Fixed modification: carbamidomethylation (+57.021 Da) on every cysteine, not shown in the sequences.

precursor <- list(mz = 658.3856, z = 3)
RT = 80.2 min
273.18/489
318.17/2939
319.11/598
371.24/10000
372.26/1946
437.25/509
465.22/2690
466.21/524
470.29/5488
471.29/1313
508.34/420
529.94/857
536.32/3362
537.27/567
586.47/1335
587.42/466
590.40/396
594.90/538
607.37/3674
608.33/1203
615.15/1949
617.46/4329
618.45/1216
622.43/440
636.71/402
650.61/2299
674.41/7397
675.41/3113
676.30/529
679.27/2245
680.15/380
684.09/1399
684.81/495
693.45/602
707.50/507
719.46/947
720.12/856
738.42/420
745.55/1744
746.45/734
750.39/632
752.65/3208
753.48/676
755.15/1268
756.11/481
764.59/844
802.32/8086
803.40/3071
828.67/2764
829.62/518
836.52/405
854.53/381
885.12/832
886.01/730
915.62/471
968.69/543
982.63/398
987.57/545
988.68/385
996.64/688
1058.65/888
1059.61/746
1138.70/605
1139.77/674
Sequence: GFLFAAPVALAIGAGFVPVR - secure
Formula: C97H149N23O21; Theoretical neutral mass: 1972.1298 Da; Precursor error: +2.6 ppm; Explained intensity: 82%; Cleavages seen: 13 of 19; From protein: Adenine phosphoribosyltransferase (apt, U1GMX8); Protein positions: 63-82; Protein's organism: Cutibacterium granulosum; Precursor neutral mass: 1972.135 Da; Order taken from the database: G1-F2, P7-L10, P18-R20
Identified fragments:
m/z 318.17: b3
m/z 371.24: y3
m/z 372.26: y3 M+1
m/z 437.25: a4
m/z 465.22: b4
m/z 466.21: b4 M+1
m/z 470.29: y4
m/z 471.29: y4 M+1
m/z 508.34: a5
m/z 529.94: b11^2+
m/z 536.32: b5
m/z 537.27: b5 M+1
m/z 586.47: b12^2+
m/z 607.37: b6
m/z 608.33: b6 M+1
m/z 615.15: b13^2+
m/z 617.46: y5
m/z 618.45: y5 M+1
m/z 650.61: b14^2+
m/z 674.41: y6
m/z 675.41: y6 M+1
m/z 679.27: b15^2+
m/z 684.09: y14^2+
m/z 719.46: y15^2+
m/z 745.55: y7
m/z 746.45: y7 M+1
m/z 752.65: b16^2+
m/z 755.15: y16^2+
m/z 802.32: y8 or b17^2+
m/z 828.67: y17^2+
m/z 885.12: y18^2+
m/z 915.62: y9
m/z 987.57: b10
m/z 988.68: b10 M+1
m/z 1058.65: b11
m/z 1059.61: b11 M+1

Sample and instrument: Taxonomy: Cutibacterium granulosum DSM 20700. The enzyme used for digestion was trypsin. MS/MS on Orbitrap Fusion Lumos, fragmentation by CID. MS2 resolution: low (0.5 m/z tolerance).